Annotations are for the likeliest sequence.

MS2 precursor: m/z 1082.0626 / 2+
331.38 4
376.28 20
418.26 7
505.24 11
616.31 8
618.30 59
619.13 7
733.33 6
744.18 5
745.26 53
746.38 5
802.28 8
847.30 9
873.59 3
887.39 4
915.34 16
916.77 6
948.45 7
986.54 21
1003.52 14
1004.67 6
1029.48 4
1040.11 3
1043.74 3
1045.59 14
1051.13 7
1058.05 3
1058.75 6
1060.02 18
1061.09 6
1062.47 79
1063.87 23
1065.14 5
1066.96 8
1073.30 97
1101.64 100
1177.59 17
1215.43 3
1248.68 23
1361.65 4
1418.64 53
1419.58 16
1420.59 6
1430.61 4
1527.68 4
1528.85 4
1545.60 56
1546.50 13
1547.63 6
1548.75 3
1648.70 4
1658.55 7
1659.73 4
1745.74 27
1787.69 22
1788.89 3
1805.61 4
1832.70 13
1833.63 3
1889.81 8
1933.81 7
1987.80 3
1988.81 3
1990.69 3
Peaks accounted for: 376.28 -> y1, 505.24 -> y2, 618.30 -> y3, 733.33 -> y4, 847.30 -> y5, 948.45 -> y6, 1062.47 -> y7, 1177.59 -> y8, 1248.68 -> y9, 1361.65 -> y10, 1418.64 -> y11, 1648.70 -> y13, 1745.74 -> y14, 873.59 -> y14²⁺, 1832.70 -> y15, 916.77 -> y15²⁺, 331.38 -> b1, 418.26 -> b2, 616.31 -> b4, 745.26 -> b5, 802.28 -> b6, 915.34 -> b7, 986.54 -> b8, 1101.64 -> b9, 1215.43 -> b10, 1430.61 -> b12, 1545.60 -> b13, 1658.55 -> b14, 1787.69 -> b15, 1045.59 -> y7-NH3, 1527.68 -> b13-H2O, 887.39 -> a7, 1073.30 -> prec-H2O²⁺, 619.13 -> y3 iso1, 746.38 -> b5 iso1, 1419.58 -> y11 iso1, 1528.85 -> b13-H2O iso1, 1546.50 -> b13 iso1, 1659.73 -> b14 iso1, 1833.63 -> y15 iso1
Best match: (tmt)-TSPTEGLADNTNDLEK(tmt), probability 0.99
PTMs: a TMT 6/10/11-plex tag on the N-terminus and a TMT 6/10/11-plex tag on K16; Calculated monoisotopic mass: 2162.1109 Da; Precursor mass error: -0.1 ppm; Explained intensity: 84%; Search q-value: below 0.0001; Organism: Mus musculus

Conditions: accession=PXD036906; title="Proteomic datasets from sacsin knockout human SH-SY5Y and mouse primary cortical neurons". Species sampled: Mus musculus. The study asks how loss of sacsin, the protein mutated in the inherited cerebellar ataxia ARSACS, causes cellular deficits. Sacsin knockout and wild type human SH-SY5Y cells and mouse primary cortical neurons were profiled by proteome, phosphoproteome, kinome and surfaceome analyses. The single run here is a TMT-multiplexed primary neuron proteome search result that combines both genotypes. Digestion: trypsin. Fragmentation was done with CID. Fragments were measured at unit resolution, so match them within 0.5 m/z.